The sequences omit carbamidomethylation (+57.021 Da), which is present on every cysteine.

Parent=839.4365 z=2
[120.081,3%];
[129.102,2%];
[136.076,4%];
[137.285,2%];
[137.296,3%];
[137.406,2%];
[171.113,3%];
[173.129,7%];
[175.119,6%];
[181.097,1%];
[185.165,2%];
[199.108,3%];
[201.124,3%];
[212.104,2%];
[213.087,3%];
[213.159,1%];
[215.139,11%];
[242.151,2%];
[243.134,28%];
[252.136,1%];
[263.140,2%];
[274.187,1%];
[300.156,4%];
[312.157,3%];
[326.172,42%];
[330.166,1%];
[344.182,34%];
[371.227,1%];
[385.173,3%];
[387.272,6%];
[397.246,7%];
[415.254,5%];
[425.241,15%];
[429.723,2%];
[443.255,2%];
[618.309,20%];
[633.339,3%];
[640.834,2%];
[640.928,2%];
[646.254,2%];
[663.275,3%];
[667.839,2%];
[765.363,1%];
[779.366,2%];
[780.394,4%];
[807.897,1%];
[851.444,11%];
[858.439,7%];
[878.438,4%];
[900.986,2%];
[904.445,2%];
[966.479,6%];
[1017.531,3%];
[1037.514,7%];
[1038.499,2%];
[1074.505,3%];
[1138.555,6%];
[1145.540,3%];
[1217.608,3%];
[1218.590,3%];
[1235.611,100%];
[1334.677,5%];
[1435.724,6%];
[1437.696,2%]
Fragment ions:
y1: 175.119
y2: 274.187
y3: 387.272
y5: 633.339
y7: 851.444
y8: 966.479
y9: 1037.514
y10: 1138.555
y11: 1235.611
y11^2: 618.309
y12: 1334.677
y12^2: 667.839
y13: 1435.724
b2: 243.134
b3: 344.182
b4: 443.255
y11-H2O: 1217.608
y11-NH3: 1218.590
b3-H2O: 326.172
b4-H2O: 425.241
a2: 215.139
a4: 415.254
internal PT-CO: 171.113
internal TV-CO: 173.129
internal PT-H2O: 181.097
internal LV-CO: 185.165
internal PT: 199.108
internal TV: 201.124
internal LV: 213.159
internal ETV-H2O: 312.157
internal ETV: 330.166
internal PTAD: 385.173
immonium F: 120.081
Peptide call: IETVPTADAFMDLVR [confident, 99%]
Mods: none; Chemical formula: C74H120N18O24S; Matched intensity: 81%; Bond coverage: 11 of 14; Source protein: Excitatory amino acid transporter 4 (Slc1a6, O35544); Protein positions: 166-180; Taxon: Mus musculus; Order taken from the database: I1-E2, A9-F10, M11-D12

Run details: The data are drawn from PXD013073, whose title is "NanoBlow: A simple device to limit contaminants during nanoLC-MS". organism=Mus musculus. Recorded for this sample: material: brain tryptic digest; dose: 100 ng peptide injected. The digest was prepared with trypsin. Data were collected with HCD fragmentation on Q Exactive.